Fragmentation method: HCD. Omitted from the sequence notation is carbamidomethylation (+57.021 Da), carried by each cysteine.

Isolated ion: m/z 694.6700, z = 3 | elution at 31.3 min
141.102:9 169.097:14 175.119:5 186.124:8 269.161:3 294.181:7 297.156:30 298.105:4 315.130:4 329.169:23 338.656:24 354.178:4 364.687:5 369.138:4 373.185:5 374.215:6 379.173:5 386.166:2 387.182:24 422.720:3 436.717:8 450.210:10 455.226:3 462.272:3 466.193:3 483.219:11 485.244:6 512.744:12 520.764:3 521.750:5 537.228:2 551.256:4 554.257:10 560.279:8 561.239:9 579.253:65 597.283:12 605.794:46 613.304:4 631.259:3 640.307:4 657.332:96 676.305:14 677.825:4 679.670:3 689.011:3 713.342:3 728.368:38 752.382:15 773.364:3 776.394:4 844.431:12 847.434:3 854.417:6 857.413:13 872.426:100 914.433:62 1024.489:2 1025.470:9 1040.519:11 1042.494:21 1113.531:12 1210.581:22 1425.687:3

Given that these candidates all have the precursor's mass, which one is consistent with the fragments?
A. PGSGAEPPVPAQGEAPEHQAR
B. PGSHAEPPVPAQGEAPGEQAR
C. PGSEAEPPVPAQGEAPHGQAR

B

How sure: secure
Assignments: int(PA-CO) 141.102, int(PA) 169.097, y1 175.119, int(PPV) 294.181, int(PAQ) 297.156, int(QGE) 315.130, y6^2 329.169, b7^2 338.656, int(PAQG) 354.178, y7^2 364.687, y3 374.215, b4 379.173, int(AQGE) 386.166, b8^2 387.182, b9^2 436.717, b5 450.210, int(PPVPA) 462.272, int(PAQGE) 483.219, b10^2 485.244, y10-H2O^2 512.744, b11^2 520.764, y10^2 521.750, a6 551.256, int(PAQGEA) 554.257, y5 560.279, b6-H2O 561.239, b6 579.253, y12-NH3^2 597.283, y12^2 605.794, b13^2 613.304, y6-NH3 640.307, y6 657.332, b7 676.305, b14^2 677.825, b15^2 713.342, y7 728.368, y15^2 752.382, b8 773.364, a9 844.431, b9-H2O 854.417, y8 857.413, b9 872.426, y9 914.433, y10-H2O 1024.489, y10-NH3 1025.470, b11 1040.519, y10 1042.494, y11 1113.531, y12 1210.581, b15 1425.687